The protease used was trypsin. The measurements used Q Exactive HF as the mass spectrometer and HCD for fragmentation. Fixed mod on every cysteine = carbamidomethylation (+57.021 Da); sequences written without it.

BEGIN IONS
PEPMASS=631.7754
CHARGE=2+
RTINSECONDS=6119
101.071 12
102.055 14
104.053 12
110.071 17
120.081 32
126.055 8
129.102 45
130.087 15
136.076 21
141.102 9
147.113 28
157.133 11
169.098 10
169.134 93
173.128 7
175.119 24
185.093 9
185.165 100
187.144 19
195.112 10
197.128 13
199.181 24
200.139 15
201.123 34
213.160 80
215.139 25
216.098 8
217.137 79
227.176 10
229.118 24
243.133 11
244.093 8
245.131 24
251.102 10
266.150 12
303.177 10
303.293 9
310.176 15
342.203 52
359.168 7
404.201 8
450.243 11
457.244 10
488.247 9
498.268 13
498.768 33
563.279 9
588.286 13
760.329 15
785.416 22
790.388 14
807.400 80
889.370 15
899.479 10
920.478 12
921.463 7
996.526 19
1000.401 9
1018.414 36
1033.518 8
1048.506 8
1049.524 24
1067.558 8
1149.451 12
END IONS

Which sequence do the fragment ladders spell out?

Precursor m/z 631.7754 at 2+ works out to 1261.536 Da neutral mass.

Take water plus a proton (19.018) as the start and read the y series from the C-terminus:
y1 147.113: +128.095 = K
y2 310.176: +163.063 = Y
y3 457.244: +147.068 = F
y4 588.286: +131.042 = M
y6 760.329: +172.043 = a gap consistent with D + G
y7 889.370: +129.041 = E
y8 1018.414: +129.044 = E
y9 1149.451: +131.037 = M
Gap between the last y ion and the whole peptide (MH+): 113.09 = L/I

What the steps support is LMEE[172.043 Da]MFYK; they leave the rest open. Read L as L or I.

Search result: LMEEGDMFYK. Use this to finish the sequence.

172.043: GD, 172.048 by calculation
Peptide mass: 1261.536 Da (calculated).

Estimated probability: 0.99
Assigned peaks: 147.113 y1 +K; 310.176 y2 +Y; 457.244 y3 +F; 588.286 y4 +M; 760.329 y6 +GD; 889.370 y7 +E; 1018.414 y8 +E; 1149.451 y9 +M; 245.131 b2 +LM; 129.102 y1-H2O; 130.087 y1-NH3; 1000.401 y8-H2O; 217.137 a2; 102.055 Imm-E; 104.053 Imm-M; 120.081 Imm-F; 136.076 Imm-Y
Likely also present: IVEIPFNSTNK [z=2] - 213.160 b2; 342.203 b3; 563.279 y5; 807.400 y7; 920.478 y8; 1049.524 y9